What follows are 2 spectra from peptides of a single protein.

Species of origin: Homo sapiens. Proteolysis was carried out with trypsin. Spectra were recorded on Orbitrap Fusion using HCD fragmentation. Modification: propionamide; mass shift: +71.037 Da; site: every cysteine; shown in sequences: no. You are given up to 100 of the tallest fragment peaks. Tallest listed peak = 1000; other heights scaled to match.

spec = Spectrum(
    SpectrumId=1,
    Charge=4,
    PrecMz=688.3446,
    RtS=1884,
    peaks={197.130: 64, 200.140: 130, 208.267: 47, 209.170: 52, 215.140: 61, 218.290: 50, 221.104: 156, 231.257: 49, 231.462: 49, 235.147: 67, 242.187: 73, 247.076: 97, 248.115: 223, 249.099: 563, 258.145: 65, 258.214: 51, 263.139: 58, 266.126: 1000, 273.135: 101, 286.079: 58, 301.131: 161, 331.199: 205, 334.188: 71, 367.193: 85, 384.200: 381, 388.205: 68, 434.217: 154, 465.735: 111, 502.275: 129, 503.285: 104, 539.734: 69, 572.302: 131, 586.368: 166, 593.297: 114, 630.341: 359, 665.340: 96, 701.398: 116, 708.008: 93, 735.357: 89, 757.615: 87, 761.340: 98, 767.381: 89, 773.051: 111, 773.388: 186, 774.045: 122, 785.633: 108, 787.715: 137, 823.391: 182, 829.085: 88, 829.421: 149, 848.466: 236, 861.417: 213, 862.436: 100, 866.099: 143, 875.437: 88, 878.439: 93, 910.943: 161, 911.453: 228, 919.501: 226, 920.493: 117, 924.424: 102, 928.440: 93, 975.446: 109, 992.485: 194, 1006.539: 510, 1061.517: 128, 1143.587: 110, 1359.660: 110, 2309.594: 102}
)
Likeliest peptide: HQPAPVHYVSFQSEHSAFDRVPSK
How sure: secure
Peak identities:
ion	m/z
int. PV	197.13
int. YV-CO	235.15
b2-H2O	248.12
b2-NH3	249.10
int. YV	263.14
b2	266.13
int. HY-CO	273.14
int. HY	301.13
y3	331.20
int. PVH	334.19
b7^2	384.20
b4	434.22
b8^2	465.74
int. PAPVH	502.28
y10^2	572.30
y5	586.37
b6	630.34
int. PAPVHY	665.34
y6	701.40
y13-H2O^2	735.36
y20^3	773.05
y20^3 13C	773.39
y22^3	829.09
y22^3 13C	829.42
y7	848.47
y15^2	861.42
y16^2	910.94
y16^2 13C	911.45
y8	919.50
y17^2	992.49
y9	1006.54
y10	1143.59
y12	1359.66

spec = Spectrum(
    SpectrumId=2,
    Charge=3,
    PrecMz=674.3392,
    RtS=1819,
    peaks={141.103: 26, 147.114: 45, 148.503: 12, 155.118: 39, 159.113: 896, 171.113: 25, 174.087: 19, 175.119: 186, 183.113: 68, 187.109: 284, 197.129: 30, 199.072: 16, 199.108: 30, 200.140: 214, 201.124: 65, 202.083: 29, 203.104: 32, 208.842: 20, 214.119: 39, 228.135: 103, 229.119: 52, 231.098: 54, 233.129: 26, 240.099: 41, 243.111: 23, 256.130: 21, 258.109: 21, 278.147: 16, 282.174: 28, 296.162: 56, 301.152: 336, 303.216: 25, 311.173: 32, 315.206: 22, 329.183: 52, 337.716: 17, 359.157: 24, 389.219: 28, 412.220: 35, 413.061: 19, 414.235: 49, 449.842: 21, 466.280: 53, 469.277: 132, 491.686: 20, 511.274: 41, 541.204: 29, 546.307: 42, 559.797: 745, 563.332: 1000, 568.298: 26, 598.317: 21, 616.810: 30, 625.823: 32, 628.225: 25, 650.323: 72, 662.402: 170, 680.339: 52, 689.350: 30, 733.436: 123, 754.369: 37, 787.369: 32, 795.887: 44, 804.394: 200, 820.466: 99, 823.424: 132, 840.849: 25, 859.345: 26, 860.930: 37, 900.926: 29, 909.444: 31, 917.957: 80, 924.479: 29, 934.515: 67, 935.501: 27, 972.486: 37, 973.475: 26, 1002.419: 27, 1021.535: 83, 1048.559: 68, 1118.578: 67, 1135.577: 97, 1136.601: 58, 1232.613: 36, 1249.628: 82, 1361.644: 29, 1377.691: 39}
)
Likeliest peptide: SVNLTEQNSNNSAVPYKR
How sure: probable
Peak identities:
ion	m/z
a2	159.11
int. AV	171.11
int. NS-CO	174.09
y1	175.12
b2	187.11
int. VP	197.13
int. NL-CO	200.14
int. NS	202.08
int. TE-CO	203.10
int. VN	214.12
int. NL	228.14
int. TE	231.10
int. EQ-H2O	240.10
int. QN	243.11
int. EQ	258.11
y4^2	282.17
b3	301.15
y2	303.22
int. NLT-H2O	311.17
int. NLT	329.18
int. TEQ	359.16
int. PYK	389.22
b4	414.24
y3	466.28
y4-NH3	546.31
y4	563.33
y10^2	568.30
y11-NH3^2	616.81
y5	662.40
y12-H2O^2	680.34
y12^2	689.35
y6	733.44
b7-H2O	754.37
y14-NH3^2	795.89
y14^2	804.39
y7	820.47
y15^2	860.93
y16-NH3^2	909.44
y16^2	917.96
y8	934.52
y9	1048.56
y10	1135.58
y11-NH3	1232.61
y11	1249.63
y12	1377.69

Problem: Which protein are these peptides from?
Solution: Supervillin (SVIL, O95425).